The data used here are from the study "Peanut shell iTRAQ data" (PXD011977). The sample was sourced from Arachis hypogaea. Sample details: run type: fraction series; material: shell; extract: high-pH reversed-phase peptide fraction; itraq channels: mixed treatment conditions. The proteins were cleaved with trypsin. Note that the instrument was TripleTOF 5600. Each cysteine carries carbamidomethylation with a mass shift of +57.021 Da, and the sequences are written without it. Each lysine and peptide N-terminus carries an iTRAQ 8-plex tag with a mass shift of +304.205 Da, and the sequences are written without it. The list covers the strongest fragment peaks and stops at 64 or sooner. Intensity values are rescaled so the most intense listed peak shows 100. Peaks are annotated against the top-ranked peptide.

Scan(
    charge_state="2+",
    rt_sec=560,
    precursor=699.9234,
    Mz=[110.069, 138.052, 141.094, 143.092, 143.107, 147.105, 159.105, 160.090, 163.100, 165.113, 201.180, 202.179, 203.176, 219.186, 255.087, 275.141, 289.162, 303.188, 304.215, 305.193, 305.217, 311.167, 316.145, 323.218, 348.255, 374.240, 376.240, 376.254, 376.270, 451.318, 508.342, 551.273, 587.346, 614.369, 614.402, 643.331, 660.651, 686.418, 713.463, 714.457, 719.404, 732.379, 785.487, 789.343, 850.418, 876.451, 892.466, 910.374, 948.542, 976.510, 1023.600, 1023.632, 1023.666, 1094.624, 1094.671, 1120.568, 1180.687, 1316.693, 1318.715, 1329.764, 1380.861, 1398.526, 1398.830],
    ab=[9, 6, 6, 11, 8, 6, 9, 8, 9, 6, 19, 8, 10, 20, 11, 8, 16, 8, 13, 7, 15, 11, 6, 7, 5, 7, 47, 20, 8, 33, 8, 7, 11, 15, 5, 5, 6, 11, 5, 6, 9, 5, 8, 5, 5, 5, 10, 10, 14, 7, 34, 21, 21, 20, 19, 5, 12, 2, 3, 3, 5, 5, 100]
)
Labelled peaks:
451.318: y(1) +K
614.369: y(2) +Y
713.463: y(3) +V
1023.600: y(6) +PNV
376.254: b(1) +A
587.346: b(3) +PN
686.418: b(4) +V
785.487: b(5) +V
948.542: b(6) +Y
348.255: a(1)
Match: APNVVYK [0.98]
Modifications: only the fixed ones
Precursor error: -12.1 ppm
Bond coverage: 5 of 6
Observed mass: 1397.832 Da
Stretches of unproven order: P2-N3